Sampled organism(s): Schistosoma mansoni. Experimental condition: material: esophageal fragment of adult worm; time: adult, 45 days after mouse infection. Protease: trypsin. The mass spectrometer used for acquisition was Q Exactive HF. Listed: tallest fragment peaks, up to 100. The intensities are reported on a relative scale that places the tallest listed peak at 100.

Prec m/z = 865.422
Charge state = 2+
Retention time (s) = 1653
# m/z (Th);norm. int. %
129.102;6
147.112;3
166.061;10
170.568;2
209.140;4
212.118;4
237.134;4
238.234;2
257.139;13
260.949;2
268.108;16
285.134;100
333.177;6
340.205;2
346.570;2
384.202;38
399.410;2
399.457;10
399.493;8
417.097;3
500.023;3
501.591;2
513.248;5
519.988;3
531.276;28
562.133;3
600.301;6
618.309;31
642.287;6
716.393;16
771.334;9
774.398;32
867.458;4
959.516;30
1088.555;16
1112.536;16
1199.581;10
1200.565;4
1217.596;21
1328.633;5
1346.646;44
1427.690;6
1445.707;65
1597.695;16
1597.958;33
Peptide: FHVEEEGKGVSPTGEK
Posterior probability: 0.99
Could also be: n/a
Modified residues: none; Chemical formula: C75H116N20O27; Cleavages seen: 10 of 15; Stretches of unproven order: F1-H2, G7-K8, G9-V10, P12-T13, G14-E15
Fragment assignments: 147.112 y1, 333.177 y3, 531.276 y5, 618.309 y6, 774.398 y8, 959.516 y10, 1088.555 y11, 1217.596 y12, 1346.646 y13, 1445.707 y14, 285.134 b2, 384.202 b3, 513.248 b4, 642.287 b5, 771.334 b6, 1112.536 b10, 129.102 y1-H2O, 600.301 y6-H2O, 1200.565 y12-NH3, 1328.633 y13-H2O, 1427.690 y14-H2O, 257.139 a2, 209.140 HV-CO internal, 237.134 HV internal